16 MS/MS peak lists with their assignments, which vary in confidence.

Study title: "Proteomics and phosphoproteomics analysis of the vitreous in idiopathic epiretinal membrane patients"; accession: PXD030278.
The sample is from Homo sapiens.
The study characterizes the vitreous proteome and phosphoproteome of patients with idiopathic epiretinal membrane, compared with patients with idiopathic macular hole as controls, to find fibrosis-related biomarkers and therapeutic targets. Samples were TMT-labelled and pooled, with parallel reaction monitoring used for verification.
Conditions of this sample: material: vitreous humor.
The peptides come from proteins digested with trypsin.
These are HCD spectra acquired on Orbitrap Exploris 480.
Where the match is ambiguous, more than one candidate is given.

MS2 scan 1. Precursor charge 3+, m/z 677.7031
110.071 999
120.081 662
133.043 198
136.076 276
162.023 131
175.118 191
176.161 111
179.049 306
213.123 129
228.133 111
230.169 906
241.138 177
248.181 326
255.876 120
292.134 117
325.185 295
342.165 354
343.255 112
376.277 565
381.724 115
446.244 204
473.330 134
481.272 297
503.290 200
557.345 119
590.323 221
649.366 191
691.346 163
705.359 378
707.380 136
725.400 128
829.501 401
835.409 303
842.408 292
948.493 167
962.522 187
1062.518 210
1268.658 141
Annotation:
H immonium 110.07
y1 175.12
tag ion 230.17
b2^2 241.14
b4^2 325.19
b5^2 381.72
b6^2 446.24
b2 481.27
y5 590.32
b4 649.37
y6 705.36
y7 842.41
b7 962.52
y11 1268.66
First choice: [+229.1629]-HNPAIEALLHDLSSQR via the M+1 peak (0.99)
Calculated monoisotopic mass: 2029.0908 Da
Cleavages seen: 9 of 15

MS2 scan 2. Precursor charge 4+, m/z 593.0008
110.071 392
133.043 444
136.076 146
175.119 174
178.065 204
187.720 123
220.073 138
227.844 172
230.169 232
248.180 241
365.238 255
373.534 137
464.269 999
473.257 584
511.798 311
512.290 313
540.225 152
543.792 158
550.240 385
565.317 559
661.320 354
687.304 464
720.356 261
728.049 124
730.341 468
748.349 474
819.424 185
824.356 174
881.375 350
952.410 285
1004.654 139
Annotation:
H immonium 110.07
C(cam) immonium 133.04
Y immonium 136.08
y1 175.12
tag ion 230.17
b2 473.26
y4 550.24
b4 661.32
y5 687.30
a5 720.36
b5-H2O 730.34
b5 748.35
y6 824.36
y7 881.38
y8 952.41
First choice: [+229.1629]-NEMGSVC[+57.0215]C[+57.0215]SYAGHHTNC[+57.0215]R (0.99)
Calculated monoisotopic mass: 2367.9768 Da
Cleavages seen: 9 of 17

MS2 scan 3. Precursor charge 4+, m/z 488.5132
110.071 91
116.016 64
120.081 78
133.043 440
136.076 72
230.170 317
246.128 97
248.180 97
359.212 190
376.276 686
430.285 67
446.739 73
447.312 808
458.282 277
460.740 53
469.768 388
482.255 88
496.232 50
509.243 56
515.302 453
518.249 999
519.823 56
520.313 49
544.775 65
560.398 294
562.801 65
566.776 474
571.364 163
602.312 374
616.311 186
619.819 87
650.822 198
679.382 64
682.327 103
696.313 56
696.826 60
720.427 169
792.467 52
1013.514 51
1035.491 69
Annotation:
C(cam) immonium 133.04
tag ion 230.17
b1 359.21
y1 376.28
a2 430.29
y2 447.31
b2 458.28
b3 515.30
y3 560.40
y8^2 562.80
y9^2 619.82
y4 720.43
b8 1035.49
First choice: [+229.1629]-EVGPTNADPVC[+57.0215]LAK[+229.1629] and a sodium ion in place of a proton (+21.982 Da), position not fixed by the fragments (0.90)

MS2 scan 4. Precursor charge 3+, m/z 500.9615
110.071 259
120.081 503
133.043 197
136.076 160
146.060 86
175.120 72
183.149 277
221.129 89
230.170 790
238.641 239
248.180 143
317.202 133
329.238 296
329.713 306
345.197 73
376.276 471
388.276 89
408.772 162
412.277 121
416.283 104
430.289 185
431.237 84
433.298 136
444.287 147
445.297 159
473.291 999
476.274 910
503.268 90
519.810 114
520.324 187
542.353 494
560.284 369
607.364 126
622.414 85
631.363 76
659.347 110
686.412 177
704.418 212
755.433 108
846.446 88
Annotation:
C(cam) immonium 133.04
tag ion 230.17
b1 329.24
y1 376.28
b2-CH4SO 412.28
y2 445.30
b2 476.27
y3 542.35
b4-CH4SO 622.41
b4 686.41
b5 846.45
First choice: [+229.1629]-VM[+15.9949]PIC[+57.0215]LPS[-18.0106]K[+229.1629] (0.90)
Calculated monoisotopic mass: 1499.8610 Da
Cleavages seen: 7 of 8

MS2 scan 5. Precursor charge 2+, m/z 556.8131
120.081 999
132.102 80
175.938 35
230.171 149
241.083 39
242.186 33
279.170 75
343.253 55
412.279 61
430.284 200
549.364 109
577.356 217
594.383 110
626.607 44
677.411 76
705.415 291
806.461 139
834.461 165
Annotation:
F immonium 120.08
y1 132.10
tag ion 230.17
y2 279.17
b1 343.25
b2-H2O 412.28
b2 430.28
a3 549.36
b3 577.36
b4 705.42
a5 806.46
b5 834.46
First choice: [+229.1629]-LSFQEFL (0.98)
Calculated monoisotopic mass: 1111.6117 Da
Cleavages seen: 6 of 6
Termini: one end was not made by the enzyme

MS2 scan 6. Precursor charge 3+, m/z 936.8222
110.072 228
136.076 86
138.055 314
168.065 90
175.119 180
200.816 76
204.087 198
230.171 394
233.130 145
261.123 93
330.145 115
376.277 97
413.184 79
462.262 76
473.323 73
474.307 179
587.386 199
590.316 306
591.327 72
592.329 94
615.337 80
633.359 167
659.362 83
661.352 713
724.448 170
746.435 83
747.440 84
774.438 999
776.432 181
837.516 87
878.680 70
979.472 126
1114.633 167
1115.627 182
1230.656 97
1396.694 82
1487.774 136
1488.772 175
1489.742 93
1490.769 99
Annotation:
H immonium 110.07
Y immonium 136.08
y1 175.12
tag ion 230.17
int PY-CO 233.13
int PY 261.12
b2 462.26
y4 474.31
y5 587.39
b3 590.32
y10^2 615.34
a4 633.36
b4 661.35
y6 724.45
b5 774.44
y7 837.52
y9 1114.63
y9+i 1115.63
y13 1487.77
y13+i 1488.77
First choice: [+229.1629]-TMQALPYSTVGNSN[+0.9840]NYLHLSVLR (0.75) or [+229.1629]-TMQALPYSTVGNSNN[+0.9840]YLHLSVLR (0.15) or [+229.1629]-TMQALPYSTVGN[+0.9840]SNNYLHLSVLR (0.05)
The doubt is over which residue is modified.

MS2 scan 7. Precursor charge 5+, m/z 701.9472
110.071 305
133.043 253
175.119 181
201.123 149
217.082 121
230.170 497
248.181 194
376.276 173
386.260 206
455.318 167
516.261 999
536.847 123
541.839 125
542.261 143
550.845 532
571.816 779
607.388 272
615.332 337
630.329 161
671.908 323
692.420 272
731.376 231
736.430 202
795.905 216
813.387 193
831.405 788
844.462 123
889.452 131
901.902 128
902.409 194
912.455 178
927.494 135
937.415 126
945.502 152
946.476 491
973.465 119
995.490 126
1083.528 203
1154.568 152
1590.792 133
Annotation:
C(cam) immonium 133.04
y1 175.12
tag ion 230.17
b7-H2O^2 541.84
b7^2 550.85
b8^2 607.39
b9^2 671.91
b10^2 736.43
y12^2 901.90
y12^2+i 902.41
y13^2 937.42
First choice: [+229.1629]-K[+229.1629]QLGAGSIEEC[+57.0215]AAK[+229.1629]C[+57.0215]EEDEEFTC[+57.0215]R via the M+1 peak (0.90)
Calculated monoisotopic mass: 3503.6939 Da
Cleavages seen: 7 of 23

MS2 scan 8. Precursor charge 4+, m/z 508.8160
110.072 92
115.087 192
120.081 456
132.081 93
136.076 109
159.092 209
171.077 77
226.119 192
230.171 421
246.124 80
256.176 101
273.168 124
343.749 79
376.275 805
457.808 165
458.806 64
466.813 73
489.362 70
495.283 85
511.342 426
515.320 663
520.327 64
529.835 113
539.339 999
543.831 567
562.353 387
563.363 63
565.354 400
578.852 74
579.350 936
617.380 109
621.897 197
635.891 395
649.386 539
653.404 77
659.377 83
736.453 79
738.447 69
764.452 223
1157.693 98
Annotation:
W immonium 159.09
tag ion 230.17
y2-NH3^2 273.17
b2^2 343.75
y1 376.28
b4^2 457.81
b5^2 515.32
b6^2 543.83
y2 562.35
b7^2 579.35
b8^2 635.89
y3 649.39
b7 1157.69
First choice: [+229.1629]-K[+229.1629]VVEN[+0.9840]GALLSWK[+229.1629] (0.99)
Calculated monoisotopic mass: 2031.2337 Da
Cleavages seen: 9 of 11

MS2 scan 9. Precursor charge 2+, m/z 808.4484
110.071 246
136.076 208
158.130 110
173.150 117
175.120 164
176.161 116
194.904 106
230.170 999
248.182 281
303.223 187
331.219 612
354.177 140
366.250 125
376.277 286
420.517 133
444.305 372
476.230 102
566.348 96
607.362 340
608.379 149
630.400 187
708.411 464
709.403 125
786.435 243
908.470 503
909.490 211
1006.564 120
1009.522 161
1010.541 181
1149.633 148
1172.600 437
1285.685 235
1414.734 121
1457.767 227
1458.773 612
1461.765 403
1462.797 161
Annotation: no assignments
First choice: unidentified

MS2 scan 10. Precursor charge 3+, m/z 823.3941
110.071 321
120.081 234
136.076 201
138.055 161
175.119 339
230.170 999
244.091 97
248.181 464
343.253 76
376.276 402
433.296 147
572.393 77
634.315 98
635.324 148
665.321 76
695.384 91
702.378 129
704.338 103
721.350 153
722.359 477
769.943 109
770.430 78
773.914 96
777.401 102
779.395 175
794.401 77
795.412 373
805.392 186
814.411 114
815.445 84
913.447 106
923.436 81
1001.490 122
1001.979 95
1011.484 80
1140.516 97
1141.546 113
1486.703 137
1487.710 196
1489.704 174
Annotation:
F immonium 120.08
Y immonium 136.08
tag ion 230.17
y1 376.28
y2 433.30
b3 665.32
b4-H2O 794.40
b5 913.45
y6 923.44
First choice: [+229.1629]-C[+57.0215]QFFTYTPAQ[+0.9840]ASC[+57.0215]NEGK[+229.1629] (0.30) or [+229.1629]-C[+57.0215]QFFTYTPAQASC[+57.0215]NEGK[+229.1629] via the M+1 peak (0.15)
Deamidation and a 13C precursor both add about 1 Da.

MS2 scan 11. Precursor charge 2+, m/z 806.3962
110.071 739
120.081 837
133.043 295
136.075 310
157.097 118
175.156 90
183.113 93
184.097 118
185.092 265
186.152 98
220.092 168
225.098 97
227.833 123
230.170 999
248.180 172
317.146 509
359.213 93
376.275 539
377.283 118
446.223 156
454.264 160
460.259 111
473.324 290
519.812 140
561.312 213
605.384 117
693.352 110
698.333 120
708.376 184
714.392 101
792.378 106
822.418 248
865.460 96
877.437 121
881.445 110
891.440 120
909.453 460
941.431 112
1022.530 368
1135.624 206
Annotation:
F immonium 120.08
C(cam) immonium 133.04
y3 220.09
tag ion 230.17
y4 317.15
b1 359.21
b2 460.26
b3 561.31
b4 708.38
b5 822.42
b6-H2O 891.44
b6 909.45
b7 1022.53
b8 1135.62
First choice: [+229.1629]-ETTFNSLLC[+57.0215]PSGG (0.99)
Calculated monoisotopic mass: 1610.7813 Da
Cleavages seen: 10 of 12
Termini: one end was not made by the enzyme

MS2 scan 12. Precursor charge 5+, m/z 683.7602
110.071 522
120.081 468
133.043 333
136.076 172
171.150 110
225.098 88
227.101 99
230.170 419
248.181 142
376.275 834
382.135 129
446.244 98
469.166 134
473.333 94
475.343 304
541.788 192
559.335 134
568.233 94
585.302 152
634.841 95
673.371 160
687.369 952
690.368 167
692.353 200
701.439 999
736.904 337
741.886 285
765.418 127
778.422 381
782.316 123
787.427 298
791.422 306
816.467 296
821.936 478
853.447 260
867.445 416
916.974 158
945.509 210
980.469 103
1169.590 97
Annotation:
H immonium 110.07
C(cam) immonium 133.04
int SH 225.10
int PE 227.10
tag ion 230.17
y1 376.28
int HED 382.14
b2 446.24
int SHED 469.17
y2 475.34
y7^2 541.79
b3 559.34
y8^2 585.30
y9^2 634.84
b10^2 687.37
b4 690.37
y10^2 692.35
y4 701.44
b11^2 736.90
y11^2 741.89
b12-H2O^2 778.42
b12^2 787.43
y12^2 791.42
y5 816.47
b13^2 867.45
b14^2 916.97
y6 945.51
y8 1169.59
First choice: [+229.1629]-DTLMISRTPEVTC[+57.0215]VVVDVSHEDPEVK[+229.1629] via the M+1 peak (0.99)
Calculated monoisotopic mass: 3412.7624 Da
Cleavages seen: 18 of 25

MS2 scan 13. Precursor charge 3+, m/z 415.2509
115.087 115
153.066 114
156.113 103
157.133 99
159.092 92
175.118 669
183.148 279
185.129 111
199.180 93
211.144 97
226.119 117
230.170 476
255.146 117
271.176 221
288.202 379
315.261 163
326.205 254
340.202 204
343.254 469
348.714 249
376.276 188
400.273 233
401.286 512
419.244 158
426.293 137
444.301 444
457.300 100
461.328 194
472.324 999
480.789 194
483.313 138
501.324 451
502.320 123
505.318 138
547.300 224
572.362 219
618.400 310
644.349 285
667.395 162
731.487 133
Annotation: no assignments
First choice: unidentified

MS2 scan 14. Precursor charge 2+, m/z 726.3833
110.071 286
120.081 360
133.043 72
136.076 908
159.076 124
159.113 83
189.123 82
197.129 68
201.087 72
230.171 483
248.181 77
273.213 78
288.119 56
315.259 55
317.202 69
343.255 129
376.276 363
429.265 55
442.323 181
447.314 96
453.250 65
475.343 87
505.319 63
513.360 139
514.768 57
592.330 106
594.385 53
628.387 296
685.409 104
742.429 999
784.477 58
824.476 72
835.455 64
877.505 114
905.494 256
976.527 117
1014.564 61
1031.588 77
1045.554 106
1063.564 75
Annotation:
Y immonium 136.08
int AS 159.08
y2 189.12
int AE 201.09
tag ion 230.17
int SAE 288.12
a1 315.26
b1 343.26
b2 442.32
b3 513.36
b4 628.39
b5 742.43
b6 905.49
b7 976.53
b8-H2O 1045.55
b8 1063.56
First choice: [+229.1629]-LVADNYASAELG (0.99)
Calculated monoisotopic mass: 1450.7507 Da
Cleavages seen: 9 of 11
Termini: one end was not made by the enzyme

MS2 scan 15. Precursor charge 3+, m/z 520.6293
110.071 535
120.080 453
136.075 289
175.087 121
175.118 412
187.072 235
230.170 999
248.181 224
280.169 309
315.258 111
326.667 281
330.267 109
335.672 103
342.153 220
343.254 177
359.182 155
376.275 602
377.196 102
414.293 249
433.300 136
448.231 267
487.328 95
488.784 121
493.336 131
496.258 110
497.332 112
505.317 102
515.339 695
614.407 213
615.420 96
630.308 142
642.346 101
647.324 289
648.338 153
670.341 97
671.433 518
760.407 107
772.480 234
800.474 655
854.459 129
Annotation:
y1 175.12
tag ion 230.17
a1 315.26
b1 343.25
y2-H2O 359.18
y2 377.20
b2 414.29
y3 448.23
b3-H2O 497.33
b3 515.34
b4 614.41
y5-NH3 630.31
y5 647.32
b5 671.43
y6 760.41
a6 772.48
b6 800.47
First choice: [+229.1629]-LATVGELQAAW[+15.9949]R (0.90)
Calculated monoisotopic mass: 1558.8670 Da
Cleavages seen: 10 of 11

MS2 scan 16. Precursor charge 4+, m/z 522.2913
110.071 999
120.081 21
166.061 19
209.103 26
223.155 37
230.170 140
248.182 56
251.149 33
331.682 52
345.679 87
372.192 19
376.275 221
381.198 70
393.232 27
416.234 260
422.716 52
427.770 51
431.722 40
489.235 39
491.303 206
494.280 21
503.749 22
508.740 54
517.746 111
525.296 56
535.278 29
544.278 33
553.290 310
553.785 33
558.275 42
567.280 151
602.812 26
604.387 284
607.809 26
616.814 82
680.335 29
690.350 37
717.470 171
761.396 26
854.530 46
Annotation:
H immonium 110.07
int HA 209.10
int HL-CO 223.16
tag ion 230.17
int HL 251.15
b4^2 345.68
b5-H2O^2 372.19
y1 376.28
b5^2 381.20
b2 416.23
b6-H2O^2 422.72
y5^2 427.77
b6^2 431.72
b7^2 489.24
y2 491.30
b8-H2O^2 508.74
b8^2 517.75
a3 525.30
b3-H2O 535.28
b3 553.29
b9-H2O^2 558.28
b9^2 567.28
y3 604.39
b10-H2O^2 607.81
b10^2 616.81
b4 690.35
y4 717.47
b5 761.40
y5 854.53
First choice: [+229.1629]-ADHHATN[+0.9840]GVVHLIDK[+229.1629] (0.98)
Calculated monoisotopic mass: 2085.1373 Da
Cleavages seen: 13 of 14